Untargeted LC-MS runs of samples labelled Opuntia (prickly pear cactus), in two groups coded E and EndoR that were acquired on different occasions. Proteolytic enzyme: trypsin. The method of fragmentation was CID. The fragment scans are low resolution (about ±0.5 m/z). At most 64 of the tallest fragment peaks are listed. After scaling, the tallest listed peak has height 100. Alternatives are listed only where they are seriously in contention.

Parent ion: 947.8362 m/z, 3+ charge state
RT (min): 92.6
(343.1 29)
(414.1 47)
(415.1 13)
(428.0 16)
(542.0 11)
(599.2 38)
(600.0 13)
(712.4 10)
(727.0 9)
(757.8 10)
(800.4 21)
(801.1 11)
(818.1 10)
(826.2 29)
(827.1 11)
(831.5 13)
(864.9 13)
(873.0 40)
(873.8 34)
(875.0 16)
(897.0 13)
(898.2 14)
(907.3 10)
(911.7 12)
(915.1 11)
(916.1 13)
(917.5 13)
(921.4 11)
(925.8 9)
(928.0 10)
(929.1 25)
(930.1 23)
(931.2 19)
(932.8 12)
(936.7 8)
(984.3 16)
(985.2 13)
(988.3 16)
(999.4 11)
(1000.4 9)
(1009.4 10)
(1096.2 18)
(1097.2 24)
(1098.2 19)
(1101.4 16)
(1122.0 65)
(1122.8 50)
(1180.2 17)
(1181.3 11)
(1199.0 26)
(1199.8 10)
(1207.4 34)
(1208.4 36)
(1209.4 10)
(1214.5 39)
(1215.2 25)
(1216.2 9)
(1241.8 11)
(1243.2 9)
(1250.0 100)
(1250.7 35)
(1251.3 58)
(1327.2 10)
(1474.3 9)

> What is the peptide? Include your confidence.
ANIEPSLVQEVFFGNVLSANLGQAPAR
Est. probability: 99%

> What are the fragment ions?
343.1 [y3], 414.1 [y4], 542.0 [y5], 599.2 [y6], 712.4 [y7], 826.2 [y8], 984.3 [y10], 1097.2 [y11], 757.8 [y15^2+], 831.5 [y16^2+], 1009.4 [y19^2+], 1207.4 [y23^2+], 428.0 [b4], 1180.2 [b11], 873.0 [b16^2+], 1122.0 [b21^2+], 1214.5 [b23^2+], 1250.0 [b24^2+], 999.4 [b19-H2O^2+], 415.1 [y4 isotope], 600.0 [y6 isotope], 827.1 [y8 isotope], 1098.2 [y11 isotope], 1181.3 [b11 isotope]

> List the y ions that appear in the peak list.
y3, y4, y5, y6, y7, y8, y10, y11, y15, y16, y19 and y23.

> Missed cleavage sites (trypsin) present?
The peptide contains none.